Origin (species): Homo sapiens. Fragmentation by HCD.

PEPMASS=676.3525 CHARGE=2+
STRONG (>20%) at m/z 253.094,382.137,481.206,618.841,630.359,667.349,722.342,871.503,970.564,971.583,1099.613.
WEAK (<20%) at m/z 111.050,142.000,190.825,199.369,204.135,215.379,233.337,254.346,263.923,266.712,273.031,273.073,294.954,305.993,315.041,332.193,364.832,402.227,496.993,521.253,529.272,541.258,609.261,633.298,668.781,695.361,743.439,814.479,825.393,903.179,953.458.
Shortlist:
1) DHEVGALGLQQGK, probability 0.99
PTMs: none | Calculated monoisotopic mass: 1350.6892 Da | Explained intensity: 72% | Cleavages seen: 9 of 12 | Protein match: Myosin light chain kinase 3 (MYLK3, Q32MK0) | Measured neutral mass: 1350.690 Da | Stretches of unproven order: G8-Q10, G12-K13
Matched peaks: 204.135 y2 | 332.193 y3 | 630.359 y6 | 743.439 y7 | 814.479 y8 | 871.503 y9 | 970.564 y10 | 1099.613 y11 | 618.841 y12(2+) | 253.094 b2 | 382.137 b3 | 481.206 b4 | 609.261 b6 | 722.342 b7 | 667.349 p-18(2+)